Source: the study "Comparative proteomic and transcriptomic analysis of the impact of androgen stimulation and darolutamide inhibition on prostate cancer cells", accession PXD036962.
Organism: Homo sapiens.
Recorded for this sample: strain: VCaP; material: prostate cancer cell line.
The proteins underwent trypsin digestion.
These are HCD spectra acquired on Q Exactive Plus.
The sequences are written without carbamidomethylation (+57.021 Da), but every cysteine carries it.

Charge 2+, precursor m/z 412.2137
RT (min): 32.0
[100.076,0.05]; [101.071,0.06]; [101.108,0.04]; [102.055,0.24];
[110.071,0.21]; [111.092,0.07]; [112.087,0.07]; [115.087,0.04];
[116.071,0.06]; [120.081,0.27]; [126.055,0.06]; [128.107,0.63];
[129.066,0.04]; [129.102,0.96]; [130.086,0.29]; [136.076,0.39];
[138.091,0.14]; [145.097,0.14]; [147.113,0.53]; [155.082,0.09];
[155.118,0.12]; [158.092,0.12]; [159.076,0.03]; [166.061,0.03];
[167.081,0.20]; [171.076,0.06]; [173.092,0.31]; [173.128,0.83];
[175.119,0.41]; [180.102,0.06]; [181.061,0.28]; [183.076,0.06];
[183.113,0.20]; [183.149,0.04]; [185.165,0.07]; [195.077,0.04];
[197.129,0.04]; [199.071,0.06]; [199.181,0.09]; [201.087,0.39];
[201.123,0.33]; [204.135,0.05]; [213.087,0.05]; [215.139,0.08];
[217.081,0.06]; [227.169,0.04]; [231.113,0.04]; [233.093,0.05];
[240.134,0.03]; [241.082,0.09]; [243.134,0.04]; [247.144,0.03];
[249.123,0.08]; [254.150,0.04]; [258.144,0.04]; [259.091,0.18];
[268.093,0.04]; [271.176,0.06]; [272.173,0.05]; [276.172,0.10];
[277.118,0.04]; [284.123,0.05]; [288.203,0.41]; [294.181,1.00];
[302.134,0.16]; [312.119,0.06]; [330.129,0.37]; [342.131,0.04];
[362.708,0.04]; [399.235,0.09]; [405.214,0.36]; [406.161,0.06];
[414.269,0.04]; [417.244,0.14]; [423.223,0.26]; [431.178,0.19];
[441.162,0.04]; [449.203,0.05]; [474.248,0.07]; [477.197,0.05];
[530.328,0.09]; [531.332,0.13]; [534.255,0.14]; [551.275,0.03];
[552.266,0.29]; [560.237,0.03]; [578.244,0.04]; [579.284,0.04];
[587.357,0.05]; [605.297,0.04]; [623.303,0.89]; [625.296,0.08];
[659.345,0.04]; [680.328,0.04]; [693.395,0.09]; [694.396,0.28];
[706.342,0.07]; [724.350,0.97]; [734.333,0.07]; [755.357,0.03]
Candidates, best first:
1. VTAEEFK, almost certain
Modifications: none
Molecular formula: C37H58N8O13
Monoisotopic mass: 822.4123 Da
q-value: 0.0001
Observed mass: 822.413 Da
Matched peaks: 147.113: y1, 294.181: y2, 423.223: y3, 552.266: y4, 623.303: y5, 724.350: y6, 201.123: b2, 129.102: y1-H2O, 130.086: y1-NH3, 276.172: y2-H2O, 405.214: y3-H2O, 534.255: y4-H2O, 605.297: y5-H2O, 706.342: y6-H2O, 183.113: b2-H2O, 254.150: b3-H2O, 173.128: a2, 284.123: internal TAE-H2O, 302.134: internal TAE, 312.119: internal AEE-H2O, 330.129: internal AEE, 406.161: internal EEF, 431.178: internal TAEE, 477.197: internal AEEF, 101.108: immonium K, 102.055: immonium E, 120.081: immonium F